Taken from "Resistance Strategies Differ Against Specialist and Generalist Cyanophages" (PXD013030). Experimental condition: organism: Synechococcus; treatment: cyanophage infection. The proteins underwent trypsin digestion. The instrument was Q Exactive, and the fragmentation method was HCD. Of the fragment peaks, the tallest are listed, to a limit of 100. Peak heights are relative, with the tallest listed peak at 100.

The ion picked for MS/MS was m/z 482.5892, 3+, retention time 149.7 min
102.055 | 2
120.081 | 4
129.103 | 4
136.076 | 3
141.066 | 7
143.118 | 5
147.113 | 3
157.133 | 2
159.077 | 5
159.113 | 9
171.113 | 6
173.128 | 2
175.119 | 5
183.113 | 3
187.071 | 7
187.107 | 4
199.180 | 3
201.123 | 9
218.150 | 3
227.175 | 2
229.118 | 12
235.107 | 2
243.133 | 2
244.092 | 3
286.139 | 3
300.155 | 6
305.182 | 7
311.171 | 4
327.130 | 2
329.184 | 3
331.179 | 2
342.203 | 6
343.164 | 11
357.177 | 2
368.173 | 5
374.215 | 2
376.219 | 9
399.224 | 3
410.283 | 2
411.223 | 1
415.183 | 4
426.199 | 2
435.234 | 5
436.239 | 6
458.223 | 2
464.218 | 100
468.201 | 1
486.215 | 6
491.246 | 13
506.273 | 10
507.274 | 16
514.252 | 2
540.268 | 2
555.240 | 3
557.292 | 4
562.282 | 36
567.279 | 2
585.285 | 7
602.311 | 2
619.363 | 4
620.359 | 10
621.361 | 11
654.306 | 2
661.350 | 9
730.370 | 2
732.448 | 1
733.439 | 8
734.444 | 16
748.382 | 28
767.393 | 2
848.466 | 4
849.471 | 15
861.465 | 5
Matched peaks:
ion	m/z
y6	562.282
y8	748.382
y5	491.246
y7	661.350
y2-NH3	201.123
y4	376.219
b6	585.285
b2	187.071
y3	305.182
internal GLE	300.155
internal LEV	342.203
b5	486.215
y9	861.465
a2	159.077
a6	557.292
y1-H2O	129.103
internal DGLE	415.183
internal GLEV	399.224
a4	329.184
y2	218.150
y1	147.113
b3	244.092
internal DGL	286.139
b4	357.177
b8-H2O	767.393
a5	458.223
b6-H2O	567.279
imm. E	102.055
y7++	331.179
y8-H2O	730.370
Likeliest peptide: ADGLEVLSVADASAK
Estimated confidence: 99%
Modifications: none | Theoretical neutral mass: 1444.7409 Da | Share of listed intensity explained: 38% | Backbone bonds with an ion: 13 of 14 | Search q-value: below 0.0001 | Precursor neutral mass: 1444.746 Da | Residues the ladder does not order: A1-D2